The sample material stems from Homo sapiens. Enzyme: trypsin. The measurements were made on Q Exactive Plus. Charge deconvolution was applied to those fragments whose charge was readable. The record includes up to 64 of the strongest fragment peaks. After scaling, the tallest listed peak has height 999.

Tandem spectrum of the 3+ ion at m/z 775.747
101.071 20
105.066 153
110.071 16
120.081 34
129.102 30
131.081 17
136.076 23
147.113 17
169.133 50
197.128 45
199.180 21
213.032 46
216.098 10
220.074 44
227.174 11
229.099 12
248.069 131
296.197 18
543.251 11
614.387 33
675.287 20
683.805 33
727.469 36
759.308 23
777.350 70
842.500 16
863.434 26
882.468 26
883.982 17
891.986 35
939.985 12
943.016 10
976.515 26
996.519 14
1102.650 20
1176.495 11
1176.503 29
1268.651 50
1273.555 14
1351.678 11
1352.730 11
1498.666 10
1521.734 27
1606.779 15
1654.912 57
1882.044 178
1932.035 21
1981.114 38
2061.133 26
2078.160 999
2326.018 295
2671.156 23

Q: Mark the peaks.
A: 101.071 [imm(Q)], 110.071 [imm(H)], 120.081 [imm(F)], 129.102 [y1-H2O], 147.113 [y1], 169.133 [internal PV-CO], 197.128 [internal PV], 216.098 [internal QS], 220.074 [a2], 248.069 [b2], 296.197 [internal PVV], 614.387 [y5], 727.469 [y6], 842.500 [y7], 891.986 [y15++], 1102.650 [y9], 1654.912 [y14], 1882.044 [y16], 1981.114 [y17], 2061.133 [y18-NH3], 2078.160 [y18]

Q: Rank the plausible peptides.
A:
#1 SC[+57.0215]PVVQSSQHLFLDLPKLEK, probability 99%

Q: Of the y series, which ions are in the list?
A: y1, y5, y6, y7, y9, y14, y15, y16, y17 and y18.

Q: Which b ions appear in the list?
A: b2.

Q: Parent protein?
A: Methionine--tRNA ligase, cytoplasmic (MARS1, P56192), residues 440 to 459.